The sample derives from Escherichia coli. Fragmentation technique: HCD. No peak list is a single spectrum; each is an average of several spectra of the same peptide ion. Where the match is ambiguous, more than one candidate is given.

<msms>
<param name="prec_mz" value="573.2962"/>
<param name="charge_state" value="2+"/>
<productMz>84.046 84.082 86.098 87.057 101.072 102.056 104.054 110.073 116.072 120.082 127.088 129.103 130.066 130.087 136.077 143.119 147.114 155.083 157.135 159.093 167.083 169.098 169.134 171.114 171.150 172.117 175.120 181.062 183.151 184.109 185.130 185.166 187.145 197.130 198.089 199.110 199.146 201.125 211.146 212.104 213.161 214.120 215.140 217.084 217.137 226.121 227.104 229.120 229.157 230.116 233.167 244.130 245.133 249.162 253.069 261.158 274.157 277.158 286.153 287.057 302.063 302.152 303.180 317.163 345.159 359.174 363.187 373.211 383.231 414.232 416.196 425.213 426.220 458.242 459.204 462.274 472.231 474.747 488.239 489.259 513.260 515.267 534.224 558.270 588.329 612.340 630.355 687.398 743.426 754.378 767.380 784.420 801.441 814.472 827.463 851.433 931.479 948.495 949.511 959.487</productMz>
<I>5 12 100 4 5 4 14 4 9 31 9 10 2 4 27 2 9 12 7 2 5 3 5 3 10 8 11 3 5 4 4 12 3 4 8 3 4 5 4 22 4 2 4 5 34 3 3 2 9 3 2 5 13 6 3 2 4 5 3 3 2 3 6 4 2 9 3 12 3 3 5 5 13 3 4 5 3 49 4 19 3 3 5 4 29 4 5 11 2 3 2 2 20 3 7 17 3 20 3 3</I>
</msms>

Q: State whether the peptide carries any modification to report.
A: Yes, modified as follows: carbamylation on the N-terminus.

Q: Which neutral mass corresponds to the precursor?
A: It comes to 1144.578 Da, via (m/z − 1.00728) × 2.

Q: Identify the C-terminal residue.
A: Arginine, symbol R.

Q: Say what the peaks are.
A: 120.08 is F immonium | 588.33 is y4 | 801.44 is y6 | 489.26 is y3 | 175.12 is y1 | 687.40 is y5 | 359.17 is int(PFN) | 198.09 is b2 | 303.18 is y2 | 84.05 is Q-NH3 immonium | 101.07 is Q immonium | 317.16 is a3 | 459.20 is b4 | 558.27 is b5 | 87.06 is N immonium | 286.15 is y2-NH3 | 931.48 is y7-NH3 | 472.23 is y3-NH3 | 458.24 is int(PFNV) | 159.09 is W immonium | 784.42 is y6-NH3 | 345.16 is b3

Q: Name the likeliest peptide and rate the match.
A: [Carbamyl]-GPFNVVWQR
ID confidence: 0.99
Alternatives: none

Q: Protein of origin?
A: Outer membrane protein assembly factor BamC (bamC, P0A903), residues 246 to 254.